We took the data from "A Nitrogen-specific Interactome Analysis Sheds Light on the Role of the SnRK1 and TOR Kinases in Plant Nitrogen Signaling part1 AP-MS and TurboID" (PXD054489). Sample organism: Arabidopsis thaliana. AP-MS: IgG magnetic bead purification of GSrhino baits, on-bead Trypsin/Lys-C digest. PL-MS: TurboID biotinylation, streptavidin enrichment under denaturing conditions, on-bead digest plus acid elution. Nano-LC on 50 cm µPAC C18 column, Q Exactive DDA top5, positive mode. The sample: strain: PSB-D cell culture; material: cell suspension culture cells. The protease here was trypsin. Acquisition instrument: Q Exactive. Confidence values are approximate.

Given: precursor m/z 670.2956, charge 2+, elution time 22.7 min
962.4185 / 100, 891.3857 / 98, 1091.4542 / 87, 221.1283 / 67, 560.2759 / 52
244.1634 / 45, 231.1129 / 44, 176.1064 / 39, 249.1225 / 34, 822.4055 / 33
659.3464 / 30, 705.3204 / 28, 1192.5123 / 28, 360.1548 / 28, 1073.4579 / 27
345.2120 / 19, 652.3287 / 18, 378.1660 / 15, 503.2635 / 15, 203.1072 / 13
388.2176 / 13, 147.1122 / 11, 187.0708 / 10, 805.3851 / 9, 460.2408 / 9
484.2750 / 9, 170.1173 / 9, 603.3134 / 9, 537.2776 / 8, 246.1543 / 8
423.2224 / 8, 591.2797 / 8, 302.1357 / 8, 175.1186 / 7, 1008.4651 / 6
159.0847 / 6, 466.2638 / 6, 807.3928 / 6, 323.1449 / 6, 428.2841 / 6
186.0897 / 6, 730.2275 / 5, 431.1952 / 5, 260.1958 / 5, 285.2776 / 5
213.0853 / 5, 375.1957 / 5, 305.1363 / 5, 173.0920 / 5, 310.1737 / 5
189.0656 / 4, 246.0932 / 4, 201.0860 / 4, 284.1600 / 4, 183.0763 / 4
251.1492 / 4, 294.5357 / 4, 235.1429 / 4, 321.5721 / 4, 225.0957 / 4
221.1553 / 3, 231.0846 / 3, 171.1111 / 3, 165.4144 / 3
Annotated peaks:
m/z 147.1122: y1 +K
m/z 244.1634: y2 +P
m/z 345.2120: y3 +T
m/z 460.2408: y4 +D
m/z 591.2797: y5 +M
m/z 705.3204: y6 +N
m/z 891.3857: y8 +GE
m/z 962.4185: y9 +A
m/z 1091.4542: y10 +E
m/z 1192.5123: y11 +T
m/z 249.1225: b2 +FT
m/z 378.1660: b3 +E
m/z 1073.4579: y10-H2O
m/z 231.1129: b2-H2O
m/z 360.1548: b3-H2O
m/z 431.1952: b4-H2O
m/z 221.1283: a2
m/z 173.0920: EA-CO internal
m/z 183.0763: EA-H2O internal
m/z 187.0708: GE internal
m/z 201.0860: EA internal
m/z 302.1357: TEA internal
Plausible peptides:
  FTEAGENMDTPK - confident
Mods: none; Monoisotopic mass: 1338.5762 Da; Bond coverage: 10 of 11; Neutral mass: 1338.577 Da